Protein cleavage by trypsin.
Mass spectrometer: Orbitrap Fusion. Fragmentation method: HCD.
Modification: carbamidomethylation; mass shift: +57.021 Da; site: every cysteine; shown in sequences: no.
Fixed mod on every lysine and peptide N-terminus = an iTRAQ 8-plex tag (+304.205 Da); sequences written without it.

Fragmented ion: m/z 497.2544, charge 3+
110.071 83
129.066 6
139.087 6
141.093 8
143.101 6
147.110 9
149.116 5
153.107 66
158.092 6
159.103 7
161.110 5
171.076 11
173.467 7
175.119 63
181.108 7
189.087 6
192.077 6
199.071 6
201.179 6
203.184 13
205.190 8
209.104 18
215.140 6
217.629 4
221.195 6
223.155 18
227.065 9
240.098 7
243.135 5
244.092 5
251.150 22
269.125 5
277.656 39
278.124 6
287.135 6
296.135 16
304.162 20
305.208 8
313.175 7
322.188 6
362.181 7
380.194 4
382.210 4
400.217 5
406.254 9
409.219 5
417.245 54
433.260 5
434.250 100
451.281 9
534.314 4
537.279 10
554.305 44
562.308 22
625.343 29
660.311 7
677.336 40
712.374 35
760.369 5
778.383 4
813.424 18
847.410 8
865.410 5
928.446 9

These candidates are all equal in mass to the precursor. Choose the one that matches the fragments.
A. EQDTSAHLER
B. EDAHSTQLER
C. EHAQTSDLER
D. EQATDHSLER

The answer is EQDTSAHLER, option A.

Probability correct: 99%
Peak identities: {"imm. H": 110.071, "y1-NH3": 158.092, "int. TS-H2O": 171.076, "y1": 175.119, "int. AH-CO": 181.108, "int. TS": 189.087, "int. AH": 209.104, "int. LE-CO": 215.140, "int. HL-CO": 223.155, "int. LE": 243.135, "int. QD": 244.092, "int. HL": 251.150, "y4++": 277.656, "int. SAH-H2O": 278.124, "y2-NH3": 287.135, "int. SAH": 296.135, "y2": 304.162, "y5++": 313.175, "int. AHL": 322.188, "int. HLE-H2O": 362.181, "int. HLE": 380.194, "y3-NH3": 400.217, "int. SAHL": 409.219, "y3": 417.245, "b1": 434.250, "a2": 534.314, "y4-NH3": 537.279, "y4": 554.305, "b2": 562.308, "y5": 625.343, "b3-NH3": 660.311, "b3": 677.336, "y6": 712.374, "b4-H2O": 760.369, "b4": 778.383, "y7": 813.424, "b5-H2O": 847.410, "b5": 865.410, "y8": 928.446}